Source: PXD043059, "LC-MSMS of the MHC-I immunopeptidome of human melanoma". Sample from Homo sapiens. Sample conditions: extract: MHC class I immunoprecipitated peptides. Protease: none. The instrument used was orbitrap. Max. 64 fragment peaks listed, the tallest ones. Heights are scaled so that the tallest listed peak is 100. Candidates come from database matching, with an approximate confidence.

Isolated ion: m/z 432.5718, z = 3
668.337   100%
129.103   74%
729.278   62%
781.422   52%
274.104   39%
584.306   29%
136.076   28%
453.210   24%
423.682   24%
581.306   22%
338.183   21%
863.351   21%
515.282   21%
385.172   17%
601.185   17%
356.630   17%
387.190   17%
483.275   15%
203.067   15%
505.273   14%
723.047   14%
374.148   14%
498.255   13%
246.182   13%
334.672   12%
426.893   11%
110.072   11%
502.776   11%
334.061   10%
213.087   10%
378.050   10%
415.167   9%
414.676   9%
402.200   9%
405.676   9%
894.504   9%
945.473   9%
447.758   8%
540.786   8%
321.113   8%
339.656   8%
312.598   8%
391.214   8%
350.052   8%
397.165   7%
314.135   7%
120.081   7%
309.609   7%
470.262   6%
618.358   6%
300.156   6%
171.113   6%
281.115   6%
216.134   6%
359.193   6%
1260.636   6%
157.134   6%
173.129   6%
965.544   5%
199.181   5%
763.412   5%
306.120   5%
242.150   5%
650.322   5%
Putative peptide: KSDALLSKDRY [very strong]
Elemental formula: C56H94N16O19 | Theoretical neutral mass: 1294.6881 Da | Error: +4.2 ppm | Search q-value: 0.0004 | Taxon: Homo sapiens | Observed mass: 1294.694 Da
What each peak is:
668.337   100% = y5
129.103   74% = ?
729.278   62% = ?
781.422   52% = y6
274.104   39% = internal SDA
584.306   29% = y10++
136.076   28% = Imm-Y
453.210   24% = y3
423.682   24% = ?
581.306   22% = y4
338.183   21% = y2
863.351   21% = ?
515.282   21% = b5
385.172   17% = b4-NH3
601.185   17% = ?
356.630   17% = ?
387.190   17% = internal SDAL
483.275   15% = y8++
203.067   15% = internal SD
505.273   14% = ?
723.047   14% = ?
374.148   14% = ?
498.255   13% = b5-NH3
246.182   13% = ?
334.672   12% = y5++
426.893   11% = precursor-NH3+++
110.072   11% = ?
502.776   11% = ?
334.061   10% = ?
213.087   10% = ?
378.050   10% = ?
415.167   9% = ?
414.676   9% = ?
402.200   9% = b4
405.676   9% = ?
894.504   9% = y7
945.473   9% = ?
447.758   8% = y7++
540.786   8% = y9++
321.113   8% = ?
339.656   8% = ?
312.598   8% = ?
391.214   8% = y6++
350.052   8% = ?
397.165   7% = ?
314.135   7% = b3-NH3
120.081   7% = ?
309.609   7% = ?
470.262   6% = ?
618.358   6% = ?
300.156   6% = internal DAL
171.113   6% = ?
281.115   6% = ?
216.134   6% = b2
359.193   6% = ?
1260.636   6% = ?
157.134   6% = ?
173.129   6% = ?
965.544   5% = y8
199.181   5% = ?
763.412   5% = y6-H2O
306.120   5% = ?
242.150   5% = ?
650.322   5% = y5-H2O